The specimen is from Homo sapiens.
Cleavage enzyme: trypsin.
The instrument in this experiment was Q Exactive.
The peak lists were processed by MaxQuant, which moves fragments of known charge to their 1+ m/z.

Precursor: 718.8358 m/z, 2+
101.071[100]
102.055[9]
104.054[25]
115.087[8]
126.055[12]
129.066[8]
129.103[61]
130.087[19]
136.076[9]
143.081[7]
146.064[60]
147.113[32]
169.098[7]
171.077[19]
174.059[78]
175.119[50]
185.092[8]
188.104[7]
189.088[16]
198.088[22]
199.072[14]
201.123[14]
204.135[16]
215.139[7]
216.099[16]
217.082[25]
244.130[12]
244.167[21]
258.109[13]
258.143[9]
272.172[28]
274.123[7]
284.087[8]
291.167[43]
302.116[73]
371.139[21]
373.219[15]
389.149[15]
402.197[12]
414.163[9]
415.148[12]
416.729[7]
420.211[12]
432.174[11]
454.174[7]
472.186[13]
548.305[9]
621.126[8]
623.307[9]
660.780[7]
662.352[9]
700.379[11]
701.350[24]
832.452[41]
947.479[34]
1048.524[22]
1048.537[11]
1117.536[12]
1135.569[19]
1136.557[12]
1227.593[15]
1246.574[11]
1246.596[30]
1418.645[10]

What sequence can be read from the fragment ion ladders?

The precursor m/z of 718.8358 at charge 2+ translates to a neutral mass of 1435.657 Da.

y-ion ladder, read starting at the C-terminus, from H2O plus a proton (19.018):
y1 147.113: +128.095 = K
y2 204.135: +57.022 = G
y3 291.167: +87.032 = S
y4 420.211: +129.044 = E
y5 548.305: +128.094 = K
y6 662.352: +114.047 = N
y8 832.452: +170.100 = a gap, perhaps A + V, or G + L/I
y9 947.479: +115.027 = D
y10 1048.524: +101.045 = T
y11 1135.569: +87.045 = S
Last y ion to whole peptide (MH+): 301.10 = a gap, perhaps D + W

b series from the N-terminal end, starting value H+ (1.007):
b1 174.059: +173.052 = M with the terminal +42.01
b2 302.116: +128.057 = Q
b3 389.149: +87.033 = S

What the steps support is (+42.01)-MQSTD(170.100 Da)NKESGK; they leave the rest open.

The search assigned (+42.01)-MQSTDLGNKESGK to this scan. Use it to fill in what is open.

170.100 Da is LG, whose residues add up to 170.106.
Whole peptide: calculated 1435.661 Da, measured 1435.657.

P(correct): 0.99
Ion assignments:
Q immonium: 101.07
E immonium: 102.06
M immonium: 104.05
y1-H2O: 129.10
y1-NH3: 130.09
a1: 146.06
y1: 147.11
int(ST-H2O): 171.08
b1: 174.06
int(QS-CO): 188.10
int(ST): 189.09
int(QS-H2O): 198.09
int(TD-H2O): 199.07
y2: 204.14
int(QS): 216.10
int(TD): 217.08
int(KE): 258.14
a2: 274.12
y3: 291.17
b2: 302.12
b3-H2O: 371.14
b3: 389.15
y4-H2O: 402.20
y8++: 416.73
y4: 420.21
int(QSTD): 432.17
b4-H2O: 472.19
y5: 548.31
y12-H2O++: 623.31
y6: 662.35
y7-H2O: 701.35
y8: 832.45
y9: 947.48
y10: 1048.52
y11-H2O: 1117.54
y11: 1135.57
y12-NH3: 1246.60